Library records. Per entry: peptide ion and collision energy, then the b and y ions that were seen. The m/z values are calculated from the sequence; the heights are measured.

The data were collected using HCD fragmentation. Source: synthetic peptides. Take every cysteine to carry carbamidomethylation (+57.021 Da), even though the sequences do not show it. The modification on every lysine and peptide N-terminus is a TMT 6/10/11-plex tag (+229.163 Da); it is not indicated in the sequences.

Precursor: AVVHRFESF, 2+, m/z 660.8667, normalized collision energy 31
166.086	12	y1
253.118	10	y2
301.207	57	b1
318.705	13	b4^2+
396.756	48	b5^2+
400.276	58	b2
470.290	11	b6^2+
499.344	66	b3
534.811	100	b7^2+
636.403	38	b4
685.330	24	y5
822.389	44	y6
921.458	54	y7
1020.526	62	y8
1068.615	8	b7

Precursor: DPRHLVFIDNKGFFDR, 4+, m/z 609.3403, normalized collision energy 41
175.119	24	y1
290.146	1	y2
299.679	2	b3^2+
345.197	100	b1
424.751	1	b5^2+
437.214	1	y3
474.285	2	b6^2+
547.819	2	b7^2+
556.806	13	y7^2+
604.361	1	b8^2+
614.320	2	y8^2+
617.693	1	b12^3+
641.304	2	y5
661.875	2	b9^2+
670.862	1	y9^2+
697.388	15	y15^3+
744.396	4	y10^2+
793.930	4	y11^2+
850.472	2	y12^2+
919.002	2	y13^2+

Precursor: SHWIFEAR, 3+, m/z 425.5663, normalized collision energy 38
175.119	22	y1
227.634	6	b2^2+
246.156	48	y2
317.202	38	b1
320.674	19	b3^2+
375.199	12	y3
377.216	2	b4^2+
454.261	100	b2
522.267	53	y4
635.351	28	y5
640.340	7	b3
821.430	4	y6

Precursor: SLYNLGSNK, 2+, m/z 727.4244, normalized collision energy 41
317.202	100	b1
376.276	27	y1
430.286	66	b2
490.319	17	y2
577.351	14	y3
593.350	42	b3
634.372	42	y4
707.393	63	b4
747.456	17	y5
820.477	14	b5
861.499	12	y6
877.498	10	b6
964.530	3	b7
1024.562	10	y7
1078.573	3	b8
1137.646	3	y8

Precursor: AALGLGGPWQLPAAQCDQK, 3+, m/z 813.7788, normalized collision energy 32
301.207	4	b1
372.244	2	b2
376.276	25	y1
390.200	2	y4^2+
485.328	7	b3
489.747	1	y6^2+
504.334	15	y2
542.350	7	b4
573.792	41	y8^2+
619.361	9	y3
630.334	4	y9^2+
655.434	22	b5
712.456	23	b6
769.477	90	b7
779.392	20	y4
907.451	13	y5
978.488	11	y6
1052.609	11	b9
1146.578	100	y8
1180.668	21	b10
1259.661	10	y9
1293.752	18	b11

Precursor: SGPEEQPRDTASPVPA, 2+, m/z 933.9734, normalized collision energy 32
187.108	75	y2
317.202	15	b1
374.224	5	b2
600.319	10	b4
613.304	20	b9^2+
729.362	15	b5
742.863	15	b12^2+
791.389	15	b13^2+
840.923	100	b14^2+
857.420	15	b6
889.450	5	b15^2+
1010.527	5	y10
1138.585	5	y11
1550.745	5	y15
1680.839	10	b14